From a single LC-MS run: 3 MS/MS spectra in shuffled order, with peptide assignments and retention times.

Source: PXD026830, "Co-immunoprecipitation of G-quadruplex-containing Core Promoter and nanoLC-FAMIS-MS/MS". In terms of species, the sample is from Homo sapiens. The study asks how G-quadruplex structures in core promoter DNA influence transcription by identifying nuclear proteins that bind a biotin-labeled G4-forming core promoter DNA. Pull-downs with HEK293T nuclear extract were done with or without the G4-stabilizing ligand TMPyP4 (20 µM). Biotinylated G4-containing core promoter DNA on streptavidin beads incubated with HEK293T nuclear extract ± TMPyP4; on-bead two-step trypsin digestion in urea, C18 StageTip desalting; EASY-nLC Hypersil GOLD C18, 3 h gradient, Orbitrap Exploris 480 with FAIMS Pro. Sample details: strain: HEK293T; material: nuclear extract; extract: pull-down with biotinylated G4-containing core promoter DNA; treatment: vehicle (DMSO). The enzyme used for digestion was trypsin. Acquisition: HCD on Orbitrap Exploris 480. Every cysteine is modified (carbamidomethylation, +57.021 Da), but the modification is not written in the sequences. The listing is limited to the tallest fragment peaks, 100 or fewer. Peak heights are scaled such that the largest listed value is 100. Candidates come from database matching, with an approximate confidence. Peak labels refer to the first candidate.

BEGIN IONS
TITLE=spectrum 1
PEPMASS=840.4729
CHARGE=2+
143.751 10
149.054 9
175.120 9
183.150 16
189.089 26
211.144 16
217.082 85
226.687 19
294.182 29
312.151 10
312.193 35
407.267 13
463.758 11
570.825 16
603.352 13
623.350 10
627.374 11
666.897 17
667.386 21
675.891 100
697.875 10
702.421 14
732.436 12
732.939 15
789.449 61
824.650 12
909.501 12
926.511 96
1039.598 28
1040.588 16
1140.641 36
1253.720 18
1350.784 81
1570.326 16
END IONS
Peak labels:
y1+ 175.12
int(IP-CO) 183.15
a2+ 189.09
int(IP) 211.14
b2+ 217.08
int(PLT-H2O) 294.18
int(PLT) 312.19
y8++ 463.76
y10++ 570.83
y5+ 603.35
b6-H2O+ 623.35
y11++ 627.37
y12-H2O++ 666.90
y12-NH3++ 667.39
y12++ 675.89
y6+ 702.42
y13++ 732.44
y13++ M+1 732.94
y7+ 789.45
y8+ 926.51
y9+ 1039.60
y10+ 1140.64
y11+ 1253.72
y12+ 1350.78
Shortlist:
* SEIPLTLHSVSELVR (very high)
Eluted at 116.2 min

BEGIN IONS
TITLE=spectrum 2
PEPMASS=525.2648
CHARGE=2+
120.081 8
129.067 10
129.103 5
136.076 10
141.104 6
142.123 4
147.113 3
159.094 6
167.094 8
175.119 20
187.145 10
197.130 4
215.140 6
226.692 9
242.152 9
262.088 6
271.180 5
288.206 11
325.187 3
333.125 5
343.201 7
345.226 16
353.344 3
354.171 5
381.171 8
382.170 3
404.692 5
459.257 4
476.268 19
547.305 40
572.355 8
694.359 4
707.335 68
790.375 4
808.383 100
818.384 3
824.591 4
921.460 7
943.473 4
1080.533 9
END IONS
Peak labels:
b2+ 129.07
y1+ 175.12
int(IT-CO) 187.15
int(IT-H2O) 197.13
int(IT) 215.14
b3+ 242.15
int(TC) 262.09
y2-NH3+ 271.18
y2+ 288.21
b4-H2O+ 325.19
int(TCA) 333.13
b4+ 343.20
y3+ 345.23
y6++ 354.17
y7++ 404.69
y4+ 476.27
y5+ 547.31
y6+ 707.34
y7-H2O+ 790.38
y7+ 808.38
y8+ 921.46
Shortlist:
* GAITCAMGIR (very high)
Eluted at 51.1 min

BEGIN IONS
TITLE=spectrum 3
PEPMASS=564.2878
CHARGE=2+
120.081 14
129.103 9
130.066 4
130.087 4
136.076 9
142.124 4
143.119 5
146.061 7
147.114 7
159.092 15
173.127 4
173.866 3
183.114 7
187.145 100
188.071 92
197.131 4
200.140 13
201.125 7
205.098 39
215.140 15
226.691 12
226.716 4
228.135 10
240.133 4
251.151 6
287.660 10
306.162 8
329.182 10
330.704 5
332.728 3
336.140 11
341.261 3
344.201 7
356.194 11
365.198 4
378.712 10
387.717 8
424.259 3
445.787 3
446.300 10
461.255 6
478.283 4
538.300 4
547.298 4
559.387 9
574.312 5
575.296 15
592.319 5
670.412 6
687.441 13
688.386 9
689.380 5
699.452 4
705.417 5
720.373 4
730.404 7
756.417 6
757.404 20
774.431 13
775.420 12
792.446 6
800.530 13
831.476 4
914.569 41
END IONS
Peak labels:
immonium W 159.09
a2+ 200.14
y1+ 205.10
b2+ 228.14
b5-H2O++ 287.66
y2+ 336.14
b6-H2O++ 344.20
int(LHN) 365.20
b7-H2O++ 387.72
b4-NH3+ 461.26
b4+ 478.28
b5-H2O+ 574.31
b5-NH3+ 575.30
b5+ 592.32
b6-NH3+ 688.39
b6+ 705.42
b7-H2O+ 774.43
b7-NH3+ 775.42
b7+ 792.45
Shortlist:
* QVLHNLSMW (very high)
Eluted at 89.4 min